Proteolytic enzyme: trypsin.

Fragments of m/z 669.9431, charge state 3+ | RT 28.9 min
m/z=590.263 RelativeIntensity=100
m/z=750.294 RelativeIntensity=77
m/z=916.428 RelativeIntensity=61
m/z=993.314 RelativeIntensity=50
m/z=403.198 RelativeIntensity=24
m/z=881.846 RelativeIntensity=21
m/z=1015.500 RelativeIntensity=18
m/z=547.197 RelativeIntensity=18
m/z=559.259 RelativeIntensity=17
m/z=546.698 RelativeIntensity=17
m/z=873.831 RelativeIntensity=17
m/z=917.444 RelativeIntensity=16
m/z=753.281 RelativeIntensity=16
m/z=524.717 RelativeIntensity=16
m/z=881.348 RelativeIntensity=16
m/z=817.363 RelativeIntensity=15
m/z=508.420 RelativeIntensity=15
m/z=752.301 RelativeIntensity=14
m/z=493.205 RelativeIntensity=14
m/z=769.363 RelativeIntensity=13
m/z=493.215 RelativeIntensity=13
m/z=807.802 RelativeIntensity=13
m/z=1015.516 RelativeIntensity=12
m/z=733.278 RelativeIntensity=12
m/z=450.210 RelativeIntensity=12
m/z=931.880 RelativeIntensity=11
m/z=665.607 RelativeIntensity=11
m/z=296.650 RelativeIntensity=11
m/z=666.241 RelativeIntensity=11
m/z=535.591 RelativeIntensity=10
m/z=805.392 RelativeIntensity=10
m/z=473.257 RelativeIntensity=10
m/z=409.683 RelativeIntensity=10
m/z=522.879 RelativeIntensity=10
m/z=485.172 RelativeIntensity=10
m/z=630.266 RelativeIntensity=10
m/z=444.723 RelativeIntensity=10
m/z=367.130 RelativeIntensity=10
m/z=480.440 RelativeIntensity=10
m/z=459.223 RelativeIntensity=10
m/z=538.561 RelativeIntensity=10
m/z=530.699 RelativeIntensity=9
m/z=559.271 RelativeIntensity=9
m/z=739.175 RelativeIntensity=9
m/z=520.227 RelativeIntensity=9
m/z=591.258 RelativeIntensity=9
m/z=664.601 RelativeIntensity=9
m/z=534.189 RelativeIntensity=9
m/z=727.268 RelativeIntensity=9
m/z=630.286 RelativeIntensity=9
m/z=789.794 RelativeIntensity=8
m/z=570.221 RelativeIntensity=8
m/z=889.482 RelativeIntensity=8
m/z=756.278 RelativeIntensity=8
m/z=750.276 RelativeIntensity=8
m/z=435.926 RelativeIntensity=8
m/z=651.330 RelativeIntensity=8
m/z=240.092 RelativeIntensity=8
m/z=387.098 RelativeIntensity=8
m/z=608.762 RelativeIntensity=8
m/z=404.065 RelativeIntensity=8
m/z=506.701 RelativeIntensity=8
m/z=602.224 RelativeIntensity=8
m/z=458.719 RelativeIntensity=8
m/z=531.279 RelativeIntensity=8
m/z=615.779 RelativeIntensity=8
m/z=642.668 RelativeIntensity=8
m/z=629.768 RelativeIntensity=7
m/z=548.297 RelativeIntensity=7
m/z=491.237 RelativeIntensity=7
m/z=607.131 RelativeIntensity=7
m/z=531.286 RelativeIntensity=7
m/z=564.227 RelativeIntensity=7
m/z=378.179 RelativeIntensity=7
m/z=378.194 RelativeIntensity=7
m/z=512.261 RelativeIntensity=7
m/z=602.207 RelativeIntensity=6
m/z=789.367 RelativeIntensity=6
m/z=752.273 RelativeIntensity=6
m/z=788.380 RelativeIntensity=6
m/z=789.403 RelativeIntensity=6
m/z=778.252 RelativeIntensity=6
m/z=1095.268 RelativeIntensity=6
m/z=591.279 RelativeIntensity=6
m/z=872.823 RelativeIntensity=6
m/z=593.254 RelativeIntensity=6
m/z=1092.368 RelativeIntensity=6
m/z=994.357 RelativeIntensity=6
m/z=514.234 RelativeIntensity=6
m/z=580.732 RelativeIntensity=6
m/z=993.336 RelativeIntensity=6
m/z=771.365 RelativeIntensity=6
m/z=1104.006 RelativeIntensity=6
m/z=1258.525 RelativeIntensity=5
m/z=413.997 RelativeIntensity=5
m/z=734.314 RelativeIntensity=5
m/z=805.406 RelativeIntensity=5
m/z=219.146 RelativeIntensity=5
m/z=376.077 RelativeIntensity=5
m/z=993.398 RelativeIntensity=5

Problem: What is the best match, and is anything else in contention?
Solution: FVFHQEQVY(ph)C(cam)PDC(cam)AK
Confidence: almost certain

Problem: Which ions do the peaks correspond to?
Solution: 590.26: y5+, 750.29: y6+, 916.43: b7+, 993.31: y7+, 881.85: y13++ isotope, 1015.50: b8+, 547.20: y8++ isotope, 546.70: y8++, 881.35: y13++, 493.21: y4+, 807.80: y12++, 733.28: y6-NH3+, 450.21: b7-NH3++, 666.24: y10-H2O++, 630.27: b9++ isotope, 367.13: y6-NH3++, 458.72: b7++, 531.28: b4+, 629.77: b9++, 378.18: y3+, 512.26: internal VFHQ, 602.21: y9-NH3++, 788.38: b6+, 872.82: y13-NH3++, 1092.37: y8+, 1258.53: b9+, 219.15: a2+

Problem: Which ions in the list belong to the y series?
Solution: y3, y4, y5, y6, y7, y8, y12 and y13.

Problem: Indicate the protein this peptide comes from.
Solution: Isoform 1 of Four and a half LIM domains protein 1 (FHL1, Q13642-1), residues 264 to 278; the same sequence is also encoded elsewhere (other genes: 2).

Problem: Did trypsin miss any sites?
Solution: None present.